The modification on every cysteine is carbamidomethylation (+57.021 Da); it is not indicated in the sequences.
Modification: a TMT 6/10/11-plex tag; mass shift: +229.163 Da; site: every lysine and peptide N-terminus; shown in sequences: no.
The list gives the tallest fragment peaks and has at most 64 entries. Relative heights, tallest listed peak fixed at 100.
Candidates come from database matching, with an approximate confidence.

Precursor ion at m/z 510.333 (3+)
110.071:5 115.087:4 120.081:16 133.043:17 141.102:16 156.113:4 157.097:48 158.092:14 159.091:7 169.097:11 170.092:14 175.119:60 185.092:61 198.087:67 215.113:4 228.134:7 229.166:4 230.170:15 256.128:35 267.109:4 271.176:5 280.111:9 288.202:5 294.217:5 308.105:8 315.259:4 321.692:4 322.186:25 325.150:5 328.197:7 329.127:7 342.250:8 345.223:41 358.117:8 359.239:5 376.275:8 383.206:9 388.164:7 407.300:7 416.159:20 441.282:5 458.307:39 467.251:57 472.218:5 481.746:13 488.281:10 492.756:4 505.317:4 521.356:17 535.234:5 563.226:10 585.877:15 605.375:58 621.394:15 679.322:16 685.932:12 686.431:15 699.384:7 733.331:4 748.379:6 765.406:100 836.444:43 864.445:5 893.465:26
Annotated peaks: {"y1": 175.119, "y2": 288.202, "y3": 359.239, "y4": 488.281, "b1++": 294.217, "b3++": 407.300, "b5++": 521.356, "b6++": 585.877, "b7++": 621.394, "y1-NH3": 158.092, "y2-NH3": 271.176, "b2-NH3++": 342.250, "whole tag": 230.170}
Likeliest peptide: KLLLDEAIR
Estimated confidence: secure
Other possibilities: none
Modified residues: only the fixed ones
Chemical formula: C64[13C]8H127N15[15N]2O18
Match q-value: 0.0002
Protein's organism: Oceanidesulfovibrio marinus
Measured neutral mass: 1527.977 Da
Stretches of unproven order: L4-D5

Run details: Sampled organism(s): Oceanidesulfovibrio marinus. Experimental condition: run type: fraction series; strain: CS1; material: cells. The sample was digested using trypsin. Run on Q Exactive Plus, fragmented with HCD.